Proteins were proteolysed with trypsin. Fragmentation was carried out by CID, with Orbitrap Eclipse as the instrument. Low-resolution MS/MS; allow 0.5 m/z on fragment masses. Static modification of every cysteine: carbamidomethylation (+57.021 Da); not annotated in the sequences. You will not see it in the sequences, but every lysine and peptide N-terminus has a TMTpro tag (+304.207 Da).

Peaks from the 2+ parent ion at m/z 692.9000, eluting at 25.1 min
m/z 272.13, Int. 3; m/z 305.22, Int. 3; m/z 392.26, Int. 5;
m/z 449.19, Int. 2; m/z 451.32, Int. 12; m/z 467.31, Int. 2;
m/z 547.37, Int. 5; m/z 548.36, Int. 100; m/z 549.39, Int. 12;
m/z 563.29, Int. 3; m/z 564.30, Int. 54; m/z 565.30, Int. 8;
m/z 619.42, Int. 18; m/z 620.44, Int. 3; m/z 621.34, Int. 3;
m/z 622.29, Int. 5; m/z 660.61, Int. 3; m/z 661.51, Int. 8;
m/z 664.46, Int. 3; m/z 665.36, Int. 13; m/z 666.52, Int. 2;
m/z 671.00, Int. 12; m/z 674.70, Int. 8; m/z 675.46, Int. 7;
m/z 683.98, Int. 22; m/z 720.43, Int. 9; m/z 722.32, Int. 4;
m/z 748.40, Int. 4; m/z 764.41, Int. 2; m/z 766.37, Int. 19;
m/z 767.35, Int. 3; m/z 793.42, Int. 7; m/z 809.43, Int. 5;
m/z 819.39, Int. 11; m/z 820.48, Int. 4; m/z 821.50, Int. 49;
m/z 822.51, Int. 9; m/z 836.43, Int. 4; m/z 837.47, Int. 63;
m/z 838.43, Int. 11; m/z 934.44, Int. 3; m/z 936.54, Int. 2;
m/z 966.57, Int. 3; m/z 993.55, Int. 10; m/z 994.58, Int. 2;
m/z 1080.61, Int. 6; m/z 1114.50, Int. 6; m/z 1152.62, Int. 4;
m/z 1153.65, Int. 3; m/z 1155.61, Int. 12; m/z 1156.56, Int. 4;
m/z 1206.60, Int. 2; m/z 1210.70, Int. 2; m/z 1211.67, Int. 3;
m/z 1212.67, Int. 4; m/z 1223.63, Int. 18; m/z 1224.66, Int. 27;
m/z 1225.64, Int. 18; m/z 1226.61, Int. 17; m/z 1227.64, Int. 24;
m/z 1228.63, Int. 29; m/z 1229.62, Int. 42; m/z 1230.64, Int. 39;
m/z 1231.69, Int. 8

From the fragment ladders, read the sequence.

The uncharged mass of the precursor at m/z 692.9000 (2+) is 1383.785 Da.

The y-ion series, read from the C-terminus, with a start of 19.018 (water plus a proton):
y1 451.32: +432.30 = K(+304.21)
y2 548.36: +97.04 = P
y3 619.42: +71.06 = A
y4 720.43: +101.01 = T
y5 821.50: +101.07 = T
y6 936.54: +115.04 = D
y7 993.55: +57.01 = G
The last y ion falls 391.24 short of MH+, which corresponds to S with the terminal +304.21

The b series is read from the N-terminus and starts from a proton (1.007):
b1 392.26: +391.25 = S with the terminal +304.21
b2 449.19: +56.93 = G
b3 564.30: +115.11 = D
b4 665.36: +101.06 = T
b5 766.37: +101.01 = T
b6 837.47: +71.10 = A
b7 934.44: +96.97 = P
Taking water and the last b ion from MH+ leaves 432.34 = K(+304.21)

Assigned peptide SGDTTAPK, theoretical mass 1383.785 Da.

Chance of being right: 99%
Assignments: y1 = 451.32; y2 = 548.36; y3 = 619.42; y4 = 720.43; y5 = 821.50; y6 = 936.54; y7 = 993.55; b1 = 392.26; b2 = 449.19; b3 = 564.30; b4 = 665.36; b5 = 766.37; b6 = 837.47; b7 = 934.44; b5-H2O = 748.40; b6-H2O = 819.39; a6 = 809.43; precursor-H2O++ = 683.98; y2 isotope = 549.39; b3 isotope = 565.30; y3 isotope = 620.44; b4 isotope = 666.52; b5 isotope = 767.35; b6-H2O isotope = 820.48; y5 isotope = 822.51; b6 isotope = 838.43; y7 isotope = 994.58